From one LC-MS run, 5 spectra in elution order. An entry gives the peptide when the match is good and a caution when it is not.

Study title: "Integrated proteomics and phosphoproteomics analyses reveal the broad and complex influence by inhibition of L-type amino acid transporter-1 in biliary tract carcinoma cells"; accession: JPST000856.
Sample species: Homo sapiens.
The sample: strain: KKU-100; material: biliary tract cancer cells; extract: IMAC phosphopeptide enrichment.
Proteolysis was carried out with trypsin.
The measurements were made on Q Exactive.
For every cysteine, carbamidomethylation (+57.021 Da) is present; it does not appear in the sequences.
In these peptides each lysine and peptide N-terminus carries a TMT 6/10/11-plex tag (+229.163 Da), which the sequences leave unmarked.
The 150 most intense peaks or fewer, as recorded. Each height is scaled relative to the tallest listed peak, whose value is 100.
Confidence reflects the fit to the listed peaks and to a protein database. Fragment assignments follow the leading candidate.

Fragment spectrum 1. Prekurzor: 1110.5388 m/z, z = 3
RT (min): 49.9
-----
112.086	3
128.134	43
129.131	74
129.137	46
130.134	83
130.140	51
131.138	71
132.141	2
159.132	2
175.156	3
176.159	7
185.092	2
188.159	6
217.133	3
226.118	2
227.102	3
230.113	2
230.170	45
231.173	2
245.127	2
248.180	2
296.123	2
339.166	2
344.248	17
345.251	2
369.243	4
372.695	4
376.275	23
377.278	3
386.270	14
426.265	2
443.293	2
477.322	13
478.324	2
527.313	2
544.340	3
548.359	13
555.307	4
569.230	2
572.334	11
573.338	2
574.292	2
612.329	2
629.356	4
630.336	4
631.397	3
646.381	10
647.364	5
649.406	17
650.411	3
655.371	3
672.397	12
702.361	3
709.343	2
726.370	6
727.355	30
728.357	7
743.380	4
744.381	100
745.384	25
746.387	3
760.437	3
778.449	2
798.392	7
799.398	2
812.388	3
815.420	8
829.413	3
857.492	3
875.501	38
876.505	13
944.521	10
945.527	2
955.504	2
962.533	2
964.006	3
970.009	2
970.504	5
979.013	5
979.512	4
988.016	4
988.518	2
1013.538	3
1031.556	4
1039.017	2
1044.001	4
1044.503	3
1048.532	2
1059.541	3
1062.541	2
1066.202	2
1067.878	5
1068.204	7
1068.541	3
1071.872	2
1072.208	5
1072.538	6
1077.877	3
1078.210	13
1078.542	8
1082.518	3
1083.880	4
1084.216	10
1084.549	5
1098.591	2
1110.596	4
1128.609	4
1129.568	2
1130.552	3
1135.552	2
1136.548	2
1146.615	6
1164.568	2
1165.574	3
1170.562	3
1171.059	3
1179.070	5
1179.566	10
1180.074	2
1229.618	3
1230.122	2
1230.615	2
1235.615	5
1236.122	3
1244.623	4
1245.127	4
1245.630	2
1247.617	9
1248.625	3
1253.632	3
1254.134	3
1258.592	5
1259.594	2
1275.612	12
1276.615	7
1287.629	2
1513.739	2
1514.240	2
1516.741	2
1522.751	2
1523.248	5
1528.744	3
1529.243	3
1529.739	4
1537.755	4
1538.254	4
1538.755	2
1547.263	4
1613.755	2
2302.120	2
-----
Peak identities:
376.275: y1 +K
477.322: y2 +T
548.359: y3 +A
649.406: y4 +T
778.449: y5 +E
875.501: y6 +P
962.533: y7 +S
1146.615: y9 +PS
386.270: b1 +R
443.293: b2 +G
572.334: b3 +E
629.356: b4 +G
744.381: b5 +D
372.695: b5^2+
815.420: b6 +A
1059.541: b8 +PF
1275.612: b10 +SE
631.397: y4-H2O
760.437: y5-H2O
857.492: y6-H2O
944.521: y7-H2O
1031.556: y8-H2O
1128.609: y9-H2O
979.013: y17-H3PO4^2+
1244.623: y22-H3PO4^2+
426.265: b2-NH3
555.307: b3-NH3
612.329: b4-NH3
726.370: b5-H2O
727.355: b5-NH3
798.392: b6-NH3
1258.592: b10-NH3
1135.552: b20-H3PO4^2+
1179.070: b21-H3PO4^2+
544.340: a3
1247.617: a10
1077.877: parent-H3PO4^3+
185.092: internal-PS
217.133: internal-PF-CO
227.102: internal-EP
230.113: internal-TQ
245.127: internal-PF
112.086: Imm-R-NH3
230.170: intact tag
128.134: tag reporter
129.131: tag reporter
129.137: tag reporter
130.134: tag reporter
130.140: tag reporter
131.138: tag reporter
132.141: tag reporter 13C
231.173: intact tag 13C
377.278: y1 13C
478.324: y2 13C
573.338: b3 13C
650.411: y4 13C
728.357: b5-NH3 13C
745.384: b5 13C
746.387: b5 13C2
799.398: b6-NH3 13C
876.505: y6 13C
945.527: y7-H2O 13C
979.512: y17-H3PO4^2+ 13C
1179.566: b21-H3PO4^2+ 13C
1180.074: b21-H3PO4^2+ 13C2
1245.127: y22-H3PO4^2+ 13C
1245.630: y22-H3PO4^2+ 13C2
1248.625: a10 13C
1259.594: b10-NH3 13C
1276.615: b10 13C
Top candidate: RGEGDAPFSEPGT[Phospho]TSTQRPSSPETATK (25%); or RGEGDAPFSEPGTTS[Phospho]TQRPSSPETATK (25%); or RGEGDAPFSEPGTT[Phospho]STQRPSSPETATK (20%); or RGEGDAPFSEPGTTST[Phospho]QRPSSPETATK (15%)
The peaks do not settle the modification site.
Protein match: Serine/arginine repetitive matrix protein 2 (SRRM2, Q9UQ35)

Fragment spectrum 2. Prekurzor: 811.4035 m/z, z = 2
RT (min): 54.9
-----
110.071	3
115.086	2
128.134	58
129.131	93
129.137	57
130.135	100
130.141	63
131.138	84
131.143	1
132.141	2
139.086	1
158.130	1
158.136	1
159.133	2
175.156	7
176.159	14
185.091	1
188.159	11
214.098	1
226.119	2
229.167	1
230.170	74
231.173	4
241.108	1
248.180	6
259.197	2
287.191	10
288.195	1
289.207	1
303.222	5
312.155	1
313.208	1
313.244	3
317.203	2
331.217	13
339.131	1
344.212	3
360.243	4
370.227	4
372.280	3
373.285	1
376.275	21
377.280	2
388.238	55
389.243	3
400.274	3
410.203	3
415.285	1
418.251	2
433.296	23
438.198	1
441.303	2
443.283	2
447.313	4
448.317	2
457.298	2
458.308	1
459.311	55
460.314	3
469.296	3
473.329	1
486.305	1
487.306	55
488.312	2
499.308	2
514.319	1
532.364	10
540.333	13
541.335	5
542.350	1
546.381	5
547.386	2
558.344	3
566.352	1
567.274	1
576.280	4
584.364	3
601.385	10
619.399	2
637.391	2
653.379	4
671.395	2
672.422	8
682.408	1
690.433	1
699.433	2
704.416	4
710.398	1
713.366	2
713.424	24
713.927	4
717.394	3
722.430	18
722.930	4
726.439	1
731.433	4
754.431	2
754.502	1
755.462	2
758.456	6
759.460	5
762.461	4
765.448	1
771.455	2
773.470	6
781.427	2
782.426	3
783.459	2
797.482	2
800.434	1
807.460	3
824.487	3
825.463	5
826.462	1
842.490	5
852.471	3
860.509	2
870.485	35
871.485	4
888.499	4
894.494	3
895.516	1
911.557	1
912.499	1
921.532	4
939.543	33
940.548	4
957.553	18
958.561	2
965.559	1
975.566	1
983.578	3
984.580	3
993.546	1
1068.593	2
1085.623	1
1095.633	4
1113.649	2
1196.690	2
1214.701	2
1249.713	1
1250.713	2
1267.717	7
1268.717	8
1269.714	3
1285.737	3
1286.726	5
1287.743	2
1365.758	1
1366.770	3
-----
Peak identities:
376.275: y1 +K
433.296: y2 +G
532.364: y3 +V
331.217: b1 +T
388.238: b2 +G
487.306: b3 +V
584.364: b4 +P
415.285: y2-H2O
601.385: y4-H3PO4
672.422: y5-H3PO4
773.470: y6-H3PO4
370.227: b2-H2O
469.296: b3-H2O
566.352: b4-H2O
653.379: b5-H3PO4
754.431: b6-H3PO4
825.463: b7-H3PO4
303.222: a1
360.243: a2
459.311: a3
230.170: intact tag
128.134: tag reporter
129.131: tag reporter
129.137: tag reporter
130.135: tag reporter
130.141: tag reporter
131.138: tag reporter
131.143: tag reporter
132.141: tag reporter 13C
231.173: intact tag 13C
377.280: y1 13C
389.243: b2 13C
460.314: a3 13C
488.312: b3 13C
826.462: b7-H3PO4 13C
Top candidate: TGVPS[Phospho]TAS[Phospho]VGK (90%); or TGVPST[Phospho]AS[Phospho]VGK (5%)
The peaks do not settle the modification site.
Theoretical neutral mass: 1620.7931 Da
Protein match: Protein ITPRID2 (ITPRID2, P28290)

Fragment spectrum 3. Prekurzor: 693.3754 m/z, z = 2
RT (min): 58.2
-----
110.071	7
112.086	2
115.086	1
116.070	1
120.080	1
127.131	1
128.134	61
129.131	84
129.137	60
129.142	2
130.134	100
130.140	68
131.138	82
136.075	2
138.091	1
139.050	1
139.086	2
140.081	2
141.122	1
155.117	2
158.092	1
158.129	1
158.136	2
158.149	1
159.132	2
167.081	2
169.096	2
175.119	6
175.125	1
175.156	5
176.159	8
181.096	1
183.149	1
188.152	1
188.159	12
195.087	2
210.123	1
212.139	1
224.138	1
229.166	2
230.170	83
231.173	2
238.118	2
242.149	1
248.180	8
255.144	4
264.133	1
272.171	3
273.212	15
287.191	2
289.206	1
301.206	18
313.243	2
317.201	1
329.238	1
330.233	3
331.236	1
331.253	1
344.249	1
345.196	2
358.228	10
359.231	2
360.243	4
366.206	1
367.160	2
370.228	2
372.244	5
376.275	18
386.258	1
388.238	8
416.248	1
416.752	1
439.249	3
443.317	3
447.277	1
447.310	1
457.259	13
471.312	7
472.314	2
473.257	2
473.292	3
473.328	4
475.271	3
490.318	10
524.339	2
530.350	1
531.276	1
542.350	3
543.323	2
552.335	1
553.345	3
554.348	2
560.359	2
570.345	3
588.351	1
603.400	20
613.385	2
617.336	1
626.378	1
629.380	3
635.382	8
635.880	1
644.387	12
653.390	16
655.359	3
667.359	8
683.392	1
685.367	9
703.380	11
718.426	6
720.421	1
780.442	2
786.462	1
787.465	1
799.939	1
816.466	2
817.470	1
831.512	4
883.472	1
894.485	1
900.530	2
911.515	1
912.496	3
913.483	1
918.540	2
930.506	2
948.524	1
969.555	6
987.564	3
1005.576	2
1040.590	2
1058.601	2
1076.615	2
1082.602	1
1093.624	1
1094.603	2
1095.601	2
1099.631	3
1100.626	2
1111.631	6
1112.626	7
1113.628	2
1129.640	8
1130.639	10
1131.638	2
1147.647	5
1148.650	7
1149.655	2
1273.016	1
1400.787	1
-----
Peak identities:
376.275: y1 +K
490.318: y2 +N
603.400: y3 +L
718.426: y4 +D
831.512: y5 +L
301.206: b1 +A
388.238: b2 +S
473.292: y2-NH3
900.530: y6-H3PO4
987.564: y7-H3PO4
370.228: b2-H2O
457.259: b3-H3PO4
570.345: b4-H3PO4
685.367: b5-H3PO4
912.496: b7-H3PO4
273.212: a1
360.243: a2
644.387: parent-H3PO4^2+
230.170: intact tag
127.131: tag reporter
128.134: tag reporter
129.131: tag reporter
129.137: tag reporter
129.142: tag reporter
130.134: tag reporter
130.140: tag reporter
131.138: tag reporter
231.173: intact tag 13C
Top candidate: ASS[Phospho]LDLNK (90%); or AS[Phospho]SLDLNK (5%)
The peaks do not settle the modification site.
Theoretical neutral mass: 1384.7369 Da
Protein match: RalBP1-associated Eps domain-containing protein 2 (REPS2, Q8NFH8)

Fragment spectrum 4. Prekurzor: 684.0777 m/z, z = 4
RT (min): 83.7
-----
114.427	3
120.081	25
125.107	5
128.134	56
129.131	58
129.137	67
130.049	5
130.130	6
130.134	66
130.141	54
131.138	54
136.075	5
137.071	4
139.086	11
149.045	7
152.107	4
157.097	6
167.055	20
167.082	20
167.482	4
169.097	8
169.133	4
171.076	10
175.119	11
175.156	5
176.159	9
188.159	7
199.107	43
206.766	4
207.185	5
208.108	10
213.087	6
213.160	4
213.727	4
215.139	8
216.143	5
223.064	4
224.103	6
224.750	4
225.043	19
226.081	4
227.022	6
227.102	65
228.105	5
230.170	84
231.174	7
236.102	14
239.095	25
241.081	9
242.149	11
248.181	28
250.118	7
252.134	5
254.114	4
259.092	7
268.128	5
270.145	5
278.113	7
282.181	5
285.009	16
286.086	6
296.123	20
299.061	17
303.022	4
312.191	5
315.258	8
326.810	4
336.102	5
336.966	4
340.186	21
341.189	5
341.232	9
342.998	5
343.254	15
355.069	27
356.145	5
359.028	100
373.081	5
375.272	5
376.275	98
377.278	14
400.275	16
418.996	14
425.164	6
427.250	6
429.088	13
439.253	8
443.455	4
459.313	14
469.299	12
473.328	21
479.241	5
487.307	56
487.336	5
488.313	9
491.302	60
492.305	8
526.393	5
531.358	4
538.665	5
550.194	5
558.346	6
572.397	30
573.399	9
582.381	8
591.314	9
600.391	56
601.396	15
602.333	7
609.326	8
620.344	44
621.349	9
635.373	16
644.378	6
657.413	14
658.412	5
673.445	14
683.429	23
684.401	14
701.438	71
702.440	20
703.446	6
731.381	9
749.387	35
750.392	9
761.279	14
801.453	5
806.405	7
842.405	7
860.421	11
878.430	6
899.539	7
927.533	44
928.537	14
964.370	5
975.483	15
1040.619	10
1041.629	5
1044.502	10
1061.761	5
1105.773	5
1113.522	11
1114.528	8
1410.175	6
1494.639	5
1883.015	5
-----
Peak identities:
376.275: y1 +K
491.302: y2 +D
620.344: y3 +E
749.387: y4 +E
878.430: y5 +E
975.483: y6 +P
343.254: b1 +L
400.275: b2 +G
487.307: b3 +S
600.391: b4 +L
701.438: b5 +T
927.533: b7 +PE
1040.619: b8 +I
602.333: y3-H2O
731.381: y4-H2O
860.421: y5-H2O
479.241: y6-H2O^2+
1044.502: y7-H3PO4
469.299: b3-H2O
582.381: b4-H2O
315.258: a1
459.313: a3
572.397: a4
673.445: a5
899.539: a7
312.191: internal-LTP
340.186: internal-PEI
356.145: internal-PEE
439.253: internal-PEIV
230.170: intact tag
128.134: tag reporter
129.131: tag reporter
129.137: tag reporter
130.130: tag reporter
130.134: tag reporter
130.141: tag reporter
131.138: tag reporter
231.174: intact tag 13C
341.189: internal-PEI 13C
377.278: y1 13C
488.313: b3 13C
492.305: y2 13C
573.399: a4 13C
601.396: b4 13C
621.349: y3 13C
702.440: b5 13C
703.446: b5 13C2
750.392: y4 13C
928.537: b7 13C
1041.629: b8 13C
Top candidate: LGSLTPEIVST[Phospho]PSS[Phospho]PEEEDK (45%); or LGSLTPEIVSTPS[Phospho]S[Phospho]PEEEDK (15%); or LGSLTPEIVS[Phospho]TPSS[Phospho]PEEEDK (15%); or LGSLTPEIVS[Phospho]T[Phospho]PSSPEEEDK (10%)
The peaks do not settle the modification site.
Protein match: UBX domain-containing protein 2B (UBXN2B, Q14CS0)

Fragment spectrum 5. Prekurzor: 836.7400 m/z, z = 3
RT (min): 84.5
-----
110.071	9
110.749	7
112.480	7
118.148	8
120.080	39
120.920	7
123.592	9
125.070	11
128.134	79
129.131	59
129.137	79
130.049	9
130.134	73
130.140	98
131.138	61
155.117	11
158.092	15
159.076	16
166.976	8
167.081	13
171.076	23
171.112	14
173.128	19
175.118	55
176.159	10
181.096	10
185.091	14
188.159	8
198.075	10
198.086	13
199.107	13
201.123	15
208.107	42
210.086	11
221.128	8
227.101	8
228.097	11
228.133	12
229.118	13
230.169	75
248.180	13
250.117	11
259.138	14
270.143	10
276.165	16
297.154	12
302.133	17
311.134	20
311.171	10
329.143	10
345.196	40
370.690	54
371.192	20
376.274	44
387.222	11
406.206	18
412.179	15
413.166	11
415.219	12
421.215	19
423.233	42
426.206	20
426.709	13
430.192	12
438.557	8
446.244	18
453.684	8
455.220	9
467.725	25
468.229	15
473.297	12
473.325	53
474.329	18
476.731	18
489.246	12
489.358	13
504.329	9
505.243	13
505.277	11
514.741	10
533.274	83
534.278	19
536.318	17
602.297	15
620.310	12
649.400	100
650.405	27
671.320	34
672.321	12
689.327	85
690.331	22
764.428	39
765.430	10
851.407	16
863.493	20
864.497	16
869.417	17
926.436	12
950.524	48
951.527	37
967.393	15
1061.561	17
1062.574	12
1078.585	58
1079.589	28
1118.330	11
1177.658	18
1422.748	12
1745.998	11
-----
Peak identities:
175.118: y1 +R
276.165: y2 +T
423.233: y3 +F
536.318: y4 +I
649.400: y5 +L
764.428: y6 +D
863.493: y7 +V
950.524: y8 +S
1078.585: y9 +Q
1177.658: y10 +V
1422.748: y13 +GST
345.196: b1 +D
446.244: b2 +T
533.274: b3 +S
620.310: b4 +S
158.092: y1-NH3
259.138: y2-NH3
406.206: y3-NH3
1061.561: y9-NH3
602.297: b4-H2O
689.327: b5-H3PO4
967.393: b7-H2O
505.277: a3
159.076: internal-TG
171.112: internal-PT-CO
173.128: internal-TV-CO
181.096: internal-PT-H2O
199.107: internal-PT
201.123: internal-TV
228.133: internal-VQ
229.118: internal-DL
302.133: internal-SVD
415.219: internal-SVDL
430.192: internal-QSVD
120.080: Imm-F
230.169: intact tag
128.134: tag reporter
129.131: tag reporter
129.137: tag reporter
130.134: tag reporter
130.140: tag reporter
131.138: tag reporter
534.278: b3 13C
650.405: y5 13C
690.331: b5-H3PO4 13C
765.430: y6 13C
864.497: y7 13C
951.527: y8 13C
1079.589: y9 13C
Top candidate: DTSSS[Phospho]PTTGSTVQSVDLIFTR (95%)
Theoretical neutral mass: 2507.1995 Da
Protein match: RWD domain-containing protein 2B (RWDD2B, P57060)